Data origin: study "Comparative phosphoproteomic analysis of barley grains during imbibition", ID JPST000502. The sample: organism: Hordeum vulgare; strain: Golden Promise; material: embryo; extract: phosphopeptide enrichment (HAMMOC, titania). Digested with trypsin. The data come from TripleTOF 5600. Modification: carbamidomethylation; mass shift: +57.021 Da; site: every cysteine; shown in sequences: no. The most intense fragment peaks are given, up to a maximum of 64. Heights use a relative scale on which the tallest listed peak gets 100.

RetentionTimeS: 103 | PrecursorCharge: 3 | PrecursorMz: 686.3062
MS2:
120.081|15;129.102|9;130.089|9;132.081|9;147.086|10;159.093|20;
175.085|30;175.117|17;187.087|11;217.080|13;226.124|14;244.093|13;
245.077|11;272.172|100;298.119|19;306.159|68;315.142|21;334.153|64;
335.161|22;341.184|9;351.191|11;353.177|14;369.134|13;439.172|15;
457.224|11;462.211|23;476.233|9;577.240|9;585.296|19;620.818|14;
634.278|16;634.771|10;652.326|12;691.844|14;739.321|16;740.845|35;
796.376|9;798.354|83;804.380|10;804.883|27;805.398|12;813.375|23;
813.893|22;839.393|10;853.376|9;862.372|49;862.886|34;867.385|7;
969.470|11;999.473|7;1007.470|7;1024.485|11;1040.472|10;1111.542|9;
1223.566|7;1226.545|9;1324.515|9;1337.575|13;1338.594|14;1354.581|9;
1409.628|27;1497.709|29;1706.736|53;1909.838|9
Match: FWQDAAAGANASQSGRS[Phospho]PR - 0.95
Mods: phosphorylation on S17
Molecular formula: C83H126N29O31P
Monoisotopic mass: 2055.8912 Da
Explained intensity: 62%
Backbone bonds with an ion: 12 of 18
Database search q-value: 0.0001
Measured neutral mass: 2055.897 Da
Marked peaks: 120.081 is immonium F, 159.093 is immonium W, 175.117 is y1, 244.093 is int QD, 272.172 is y2, 306.159 is a2, 315.142 is int WQ, 334.153 is b2, 439.172 is y3, 462.211 is b3, 577.240 is b4, 585.296 is y12-H3PO4++, 620.818 is y13-H3PO4++, 634.278 is y12++, 691.844 is y15-H3PO4++, 739.321 is y6, 740.845 is y15++, 798.354 is y16++, 813.375 is y17-H3PO4++, 853.376 is y17-H2O++, 862.372 is y17++, 867.385 is y7, 1338.594 is y13, 1409.628 is y14, 1497.709 is y16-H3PO4, 1706.736 is y17-NH3, 1909.838 is y18